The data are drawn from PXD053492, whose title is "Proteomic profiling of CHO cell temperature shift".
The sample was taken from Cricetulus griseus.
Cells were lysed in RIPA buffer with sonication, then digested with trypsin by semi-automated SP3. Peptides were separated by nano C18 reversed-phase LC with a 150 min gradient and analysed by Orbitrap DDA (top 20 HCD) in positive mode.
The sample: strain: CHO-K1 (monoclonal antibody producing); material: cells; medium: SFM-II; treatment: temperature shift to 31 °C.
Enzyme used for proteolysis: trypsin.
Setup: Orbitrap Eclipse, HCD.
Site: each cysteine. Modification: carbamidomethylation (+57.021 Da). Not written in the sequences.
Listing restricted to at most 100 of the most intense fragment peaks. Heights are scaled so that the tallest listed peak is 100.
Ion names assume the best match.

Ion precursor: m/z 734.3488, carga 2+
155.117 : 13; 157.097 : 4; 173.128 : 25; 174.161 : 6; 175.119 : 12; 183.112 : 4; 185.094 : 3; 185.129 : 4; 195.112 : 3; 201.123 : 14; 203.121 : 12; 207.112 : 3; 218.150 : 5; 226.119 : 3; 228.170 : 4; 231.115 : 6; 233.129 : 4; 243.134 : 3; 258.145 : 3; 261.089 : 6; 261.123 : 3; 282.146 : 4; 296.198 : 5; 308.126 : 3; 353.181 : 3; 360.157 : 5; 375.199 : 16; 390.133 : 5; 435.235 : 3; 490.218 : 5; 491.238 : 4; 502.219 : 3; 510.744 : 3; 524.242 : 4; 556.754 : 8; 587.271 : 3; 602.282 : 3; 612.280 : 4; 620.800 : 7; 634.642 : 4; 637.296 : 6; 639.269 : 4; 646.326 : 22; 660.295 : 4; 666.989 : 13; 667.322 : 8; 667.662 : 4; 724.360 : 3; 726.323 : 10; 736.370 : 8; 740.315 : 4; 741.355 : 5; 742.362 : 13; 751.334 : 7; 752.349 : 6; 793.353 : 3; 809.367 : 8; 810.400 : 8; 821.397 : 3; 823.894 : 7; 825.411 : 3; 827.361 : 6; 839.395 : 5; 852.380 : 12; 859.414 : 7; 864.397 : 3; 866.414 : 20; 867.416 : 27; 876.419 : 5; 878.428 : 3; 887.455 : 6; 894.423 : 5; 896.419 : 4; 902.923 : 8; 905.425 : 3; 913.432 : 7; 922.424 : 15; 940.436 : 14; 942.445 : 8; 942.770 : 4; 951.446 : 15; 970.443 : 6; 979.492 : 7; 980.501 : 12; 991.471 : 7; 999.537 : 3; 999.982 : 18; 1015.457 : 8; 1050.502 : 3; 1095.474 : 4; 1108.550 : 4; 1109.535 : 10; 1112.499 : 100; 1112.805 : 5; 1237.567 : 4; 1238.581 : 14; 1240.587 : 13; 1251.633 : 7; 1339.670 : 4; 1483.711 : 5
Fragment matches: y(1)+ +R (175.12) | y(3)+ +PY (435.24) | y(5)+ +PN (646.33) | y(7)+ +GY (866.41) | y(8)+ +L (979.49) | y(9)+ +E (1108.55) | y(10)+ +E (1237.57) | b(2)+ +VM (231.12) | b(3)+ +E (360.16) | b(5)+ +EL (602.28) | b(9)-H2O+ (1015.46) | b(10)-H2O+ (1112.50) | a(2)+ (203.12) | internal MEE (390.13)
What it could be: {"VMEELGYPNPYR": 0.99}
Cleavages seen: 7 of 11 | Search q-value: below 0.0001 | Measured neutral mass: 1466.683 Da | Residues the ladder does not order: V1-M2, G6-Y7, P8-N9, P10-Y11